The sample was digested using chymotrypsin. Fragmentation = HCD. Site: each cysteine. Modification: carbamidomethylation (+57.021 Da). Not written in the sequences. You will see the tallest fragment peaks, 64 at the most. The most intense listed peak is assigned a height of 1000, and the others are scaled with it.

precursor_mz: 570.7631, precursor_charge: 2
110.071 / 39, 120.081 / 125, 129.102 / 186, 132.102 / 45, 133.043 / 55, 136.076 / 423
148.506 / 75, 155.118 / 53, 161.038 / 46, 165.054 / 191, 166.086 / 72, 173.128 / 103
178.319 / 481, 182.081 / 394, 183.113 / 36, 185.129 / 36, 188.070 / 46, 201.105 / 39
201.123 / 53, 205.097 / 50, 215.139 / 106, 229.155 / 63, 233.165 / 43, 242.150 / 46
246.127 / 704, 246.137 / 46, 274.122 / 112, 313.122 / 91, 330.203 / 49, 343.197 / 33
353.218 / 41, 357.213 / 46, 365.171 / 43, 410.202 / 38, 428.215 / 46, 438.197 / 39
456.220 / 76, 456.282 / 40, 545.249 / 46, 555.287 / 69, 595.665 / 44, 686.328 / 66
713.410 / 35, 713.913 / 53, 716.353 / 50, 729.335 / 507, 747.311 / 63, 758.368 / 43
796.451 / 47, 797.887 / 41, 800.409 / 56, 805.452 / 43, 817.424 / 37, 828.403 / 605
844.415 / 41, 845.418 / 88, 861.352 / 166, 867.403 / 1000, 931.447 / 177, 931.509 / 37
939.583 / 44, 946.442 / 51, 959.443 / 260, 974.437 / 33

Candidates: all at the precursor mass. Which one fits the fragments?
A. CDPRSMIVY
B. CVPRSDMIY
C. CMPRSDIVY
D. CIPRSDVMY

D, peptide CIPRSDVMY.

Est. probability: 98%
Peaks accounted for: a_1+ (133.043), immonium Y (136.076), y_1+ (182.081), a_2+ (246.127), b_2+ (274.122), y_2+ (313.122), b_6++ (365.171), internal PRSD (456.220), internal PRSDV (555.287), internal PRSDVM (686.328), b_6+ (729.335), a_7+ (800.409), b_7+ (828.403), y_7+ (867.403), a_8+ (931.447), b_8+ (959.443)